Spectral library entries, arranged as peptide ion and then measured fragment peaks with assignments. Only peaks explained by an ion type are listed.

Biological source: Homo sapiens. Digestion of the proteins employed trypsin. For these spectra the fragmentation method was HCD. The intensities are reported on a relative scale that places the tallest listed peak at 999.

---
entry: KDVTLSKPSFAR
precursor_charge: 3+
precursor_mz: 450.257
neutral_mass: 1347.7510
mz: [112.088, 120.081, 158.093, 175.119, 216.135, 226.119, 227.102, 244.129, 289.159, 298.141, 316.150, 332.163, 393.224, 426.234, 480.257, 559.299, 560.284, 577.310, 705.410, 792.438, 905.523]
intensity: [56, 356, 76, 393, 198, 85, 84, 86, 168, 82, 90, 47, 111, 55, 367, 64, 78, 999, 68, 190, 81]
ann: ["immonium R-NH3", "immonium F", "y1-NH3", "y1", "a2", "b2-H2O", "b2-NH3", "b2", "y5++", "int(DVT-H2O)", "int(DVT)", "int(PSF)", "y3", "b4-H2O", "y4", "y5-H2O", "y5-NH3", "y5", "y6", "y7", "y8"]
Probability correct: 99%

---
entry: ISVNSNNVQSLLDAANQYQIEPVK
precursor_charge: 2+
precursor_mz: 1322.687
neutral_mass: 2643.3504
mz: [129.102, 147.113, 169.133, 197.129, 201.124, 202.082, 214.118, 282.181, 301.150, 316.126, 328.161, 343.233, 415.193, 430.167, 454.266, 472.276, 585.360, 696.395, 712.326, 713.418, 729.354, 811.396, 828.422, 876.484, 939.454, 1004.543, 1005.544, 1118.582, 1119.586, 1189.620, 1190.622, 1260.657, 1261.659, 1375.683, 1376.686, 1488.766, 1688.882]
intensity: [134, 255, 146, 149, 117, 187, 112, 132, 135, 148, 108, 999, 137, 161, 515, 442, 261, 115, 267, 230, 156, 228, 183, 265, 97, 117, 118, 303, 330, 340, 376, 351, 458, 401, 583, 265, 180]
ann: ["y1-H2O", "y1", "int(PV-CO)", "int(PV)", "b2", "int(NS)", "int(VN)", "b3-H2O", "int(SVN)", "int(NSN)", "int(NNV)", "y3", "int(VNSN)", "int(NSNN)", "y4-H2O", "y4", "y5", "y6-NH3", "b7-NH3", "y6", "b7", "b8-NH3", "b8", "y7", "b9-NH3", "y8", "y8 isotope", "y9", "y9 isotope", "y10", "y10 isotope", "y11", "y11 isotope", "y12", "y12 isotope", "y13", "y15"]
Probability correct: 99%